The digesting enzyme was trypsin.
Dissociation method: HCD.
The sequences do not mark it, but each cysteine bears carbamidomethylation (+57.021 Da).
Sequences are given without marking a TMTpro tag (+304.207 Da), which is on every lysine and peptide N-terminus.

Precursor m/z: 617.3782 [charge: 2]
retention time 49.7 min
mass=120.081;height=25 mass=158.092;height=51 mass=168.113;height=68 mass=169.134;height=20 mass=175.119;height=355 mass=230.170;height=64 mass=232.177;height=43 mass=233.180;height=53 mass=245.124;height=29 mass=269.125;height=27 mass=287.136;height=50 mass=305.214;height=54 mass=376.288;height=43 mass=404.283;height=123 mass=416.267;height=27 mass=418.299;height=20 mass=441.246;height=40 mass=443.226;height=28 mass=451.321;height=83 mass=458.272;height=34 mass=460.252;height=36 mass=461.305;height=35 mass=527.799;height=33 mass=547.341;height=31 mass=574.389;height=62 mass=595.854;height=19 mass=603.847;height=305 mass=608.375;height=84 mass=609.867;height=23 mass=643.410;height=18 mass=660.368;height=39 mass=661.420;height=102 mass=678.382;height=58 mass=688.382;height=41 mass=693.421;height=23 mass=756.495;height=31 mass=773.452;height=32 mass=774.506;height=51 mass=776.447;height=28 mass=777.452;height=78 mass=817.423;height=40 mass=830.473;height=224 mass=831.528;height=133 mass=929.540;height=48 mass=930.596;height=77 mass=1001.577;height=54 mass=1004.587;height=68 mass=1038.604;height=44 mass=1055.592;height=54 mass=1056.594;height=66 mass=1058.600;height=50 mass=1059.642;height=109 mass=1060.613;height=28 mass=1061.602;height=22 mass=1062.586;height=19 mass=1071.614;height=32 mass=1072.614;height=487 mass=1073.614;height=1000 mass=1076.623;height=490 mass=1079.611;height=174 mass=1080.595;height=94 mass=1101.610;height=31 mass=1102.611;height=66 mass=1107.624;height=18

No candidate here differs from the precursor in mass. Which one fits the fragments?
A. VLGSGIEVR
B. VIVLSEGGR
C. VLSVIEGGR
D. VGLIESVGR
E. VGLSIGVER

Option E, VGLSIGVER. Matching b and y ions: 8 for A, 4 for B, 4 for C, 8 for D and 13 for E.

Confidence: 99%
Fragment annotation: {"175.119": "y1", "830.473": "y8", "831.528": "b6", "404.283": "b1", "1059.642": "b8", "661.420": "b4", "608.375": "precursor-H2O²⁺", "930.596": "b7", "574.389": "b3", "305.214": "whole tag", "774.506": "b5", "158.092": "y1-NH3", "287.136": "y2-NH3", "376.288": "a1", "660.368": "y6", "460.252": "y4", "461.305": "b2", "773.452": "y7", "756.495": "b5-H2O", "443.226": "y4-NH3", "643.410": "b4-H2O"}